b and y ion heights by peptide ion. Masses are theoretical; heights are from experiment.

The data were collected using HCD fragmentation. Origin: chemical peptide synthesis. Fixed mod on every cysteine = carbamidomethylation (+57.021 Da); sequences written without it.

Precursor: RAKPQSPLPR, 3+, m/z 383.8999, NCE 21
* 175.119 -> 40 y1
* 227.150 -> 40 b4^2
* 228.146 -> 40 b2
* 241.658 -> 200 y4^2
* 272.172 -> 120 y2
* 285.174 -> 60 y5^2
* 291.180 -> 20 b5^2
* 334.696 -> 290 b6^2
* 356.240 -> 130 b3
* 383.222 -> 100 b7^2
* 385.256 -> 70 y3
* 397.730 -> 130 y7^2
* 439.764 -> 150 b8^2
* 453.293 -> 20 b4
* 461.777 -> 30 y8^2
* 482.309 -> 999 y4
* 488.290 -> 20 b9^2
* 497.296 -> 50 y9^2
* 569.341 -> 539 y5
* 581.352 -> 50 b5
* 668.384 -> 60 b6
* 697.399 -> 50 y6
* 794.452 -> 50 y7

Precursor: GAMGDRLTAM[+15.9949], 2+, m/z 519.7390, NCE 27
* 129.066 -> 90 b2
* 166.053 -> 500 y1
* 237.090 -> 340 y2
* 260.106 -> 40 b3
* 317.128 -> 30 b4
* 338.138 -> 70 y3
* 390.189 -> 10 y7^2
* 451.222 -> 30 y4
* 455.710 -> 430 y8^2
* 491.228 -> 20 y9^2
* 588.256 -> 60 b6
* 607.323 -> 60 y5
* 701.340 -> 110 b7
* 722.350 -> 150 y6
* 779.372 -> 999 y7
* 802.388 -> 320 b8
* 873.425 -> 390 b9
* 910.412 -> 320 y8

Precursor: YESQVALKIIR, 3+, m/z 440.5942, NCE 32
* 175.119 -> 170 y1
* 265.195 -> 30 y4^2
* 288.203 -> 120 y2
* 293.113 -> 150 b2
* 321.737 -> 40 y5^2
* 357.255 -> 110 y6^2
* 401.287 -> 300 y3
* 406.789 -> 190 y7^2
* 470.819 -> 60 y8^2
* 514.335 -> 450 y9^2
* 529.382 -> 410 y4
* 578.856 -> 200 y10^2
* 642.466 -> 450 y5
* 713.503 -> 999 y6
* 812.572 -> 619 y7
* 940.630 -> 50 y8

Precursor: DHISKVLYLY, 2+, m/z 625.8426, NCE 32
* 182.081 -> 310 y1
* 253.093 -> 999 b2
* 295.165 -> 290 y2
* 340.690 -> 30 b6^2
* 366.177 -> 390 b3
* 397.232 -> 70 b7^2
* 453.209 -> 100 b4
* 478.764 -> 160 b8^2
* 535.306 -> 80 b9^2
* 568.329 -> 40 y9^2
* 581.304 -> 110 b5
* 680.373 -> 210 b6
* 793.457 -> 320 b7
* 798.476 -> 30 y6
* 885.508 -> 110 y7
* 956.520 -> 290 b8
* 998.592 -> 60 y8
* 1069.604 -> 50 b9

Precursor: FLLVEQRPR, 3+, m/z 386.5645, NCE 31
* 175.119 -> 70 y1
* 261.160 -> 50 b2
* 272.172 -> 60 y2
* 278.669 -> 170 y4^2
* 343.191 -> 40 y5^2
* 392.725 -> 210 y6^2
* 428.273 -> 10 y3
* 449.267 -> 999 y7^2
* 505.809 -> 360 y8^2
* 556.331 -> 20 y4
* 685.374 -> 40 y5
* 784.442 -> 20 y6

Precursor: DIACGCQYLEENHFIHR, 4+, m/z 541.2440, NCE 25
* 175.119 -> 70 y1
* 229.118 -> 400 b2
* 300.155 -> 80 b3
* 312.178 -> 60 y2
* 355.198 -> 20 y5^2
* 398.872 -> 50 y9^3
* 412.220 -> 70 y6^2
* 425.262 -> 50 y3
* 453.226 -> 40 y10^3
* 460.186 -> 70 b4
* 476.741 -> 120 y7^2
* 517.208 -> 40 b5
* 541.262 -> 759 y8^2
* 549.256 -> 20 y12^3
* 568.263 -> 20 y13^3
* 572.330 -> 70 y4
* 597.804 -> 999 y9^2
* 621.607 -> 370 y14^3
* 645.286 -> 380 y15^3
* 677.238 -> 50 b6
* 679.336 -> 699 y10^2
* 709.389 -> 30 y5
* 743.365 -> 150 y11^2
* 805.297 -> 120 b7
* 823.381 -> 60 y12^2
* 851.891 -> 500 y13^2
* 931.907 -> 10 y14^2
* 952.475 -> 10 y7
* 968.360 -> 50 b8
* 1081.517 -> 20 y8

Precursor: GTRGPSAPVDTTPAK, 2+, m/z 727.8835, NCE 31
* 147.113 -> 220 y1
* 159.076 -> 20 b2
* 218.150 -> 90 y2
* 315.203 -> 999 y3
* 362.690 -> 40 b8^2
* 412.225 -> 10 b9^2
* 416.250 -> 90 y4
* 469.738 -> 30 b10^2
* 517.298 -> 240 y5
* 520.262 -> 50 b11^2
* 556.284 -> 20 b6
* 570.786 -> 20 b12^2
* 627.321 -> 180 b7
* 632.325 -> 50 y6
* 823.442 -> 90 b9
* 828.446 -> 90 y8
* 938.469 -> 460 b10
* 1039.517 -> 90 b11
* 1083.568 -> 20 y11
* 1140.564 -> 569 b12
* 1308.654 -> 80 b14

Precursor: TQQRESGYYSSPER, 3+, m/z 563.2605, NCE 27
* 175.119 -> 40 y1
* 201.111 -> 50 y3^2
* 230.114 -> 140 b2
* 244.627 -> 10 y4^2
* 322.162 -> 20 b5^2
* 365.678 -> 20 b6^2
* 369.674 -> 110 y6^2
* 394.188 -> 30 b7^2
* 401.214 -> 270 y3
* 475.720 -> 110 b8^2
* 488.246 -> 340 y4
* 557.252 -> 190 b9^2
* 575.278 -> 999 y5
* 600.768 -> 40 b10^2
* 643.316 -> 30 b5
* 665.805 -> 70 y11^2
* 729.834 -> 579 y12^2
* 730.348 -> 470 b6
* 738.342 -> 500 y6
* 787.369 -> 270 b7
* 793.863 -> 50 y13^2
* 901.405 -> 40 y7
* 950.433 -> 509 b8
* 958.427 -> 40 y8
* 1113.496 -> 60 b9

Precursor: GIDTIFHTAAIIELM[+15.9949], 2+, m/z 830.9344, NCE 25
* 166.053 -> 999 y1
* 279.137 -> 909 y2
* 387.187 -> 30 b4
* 408.180 -> 280 y3
* 514.264 -> 40 b10^2
* 521.264 -> 290 y4
* 570.806 -> 180 b11^2
* 627.348 -> 170 b12^2
* 634.348 -> 40 y5
* 691.869 -> 230 b13^2
* 748.411 -> 40 b14^2
* 784.399 -> 40 b7
* 885.446 -> 80 b8
* 956.484 -> 100 b9
* 1027.521 -> 300 b10
* 1140.605 -> 679 b11
* 1161.597 -> 30 y10
* 1253.689 -> 500 b12
* 1382.731 -> 480 b13
* 1495.816 -> 170 b14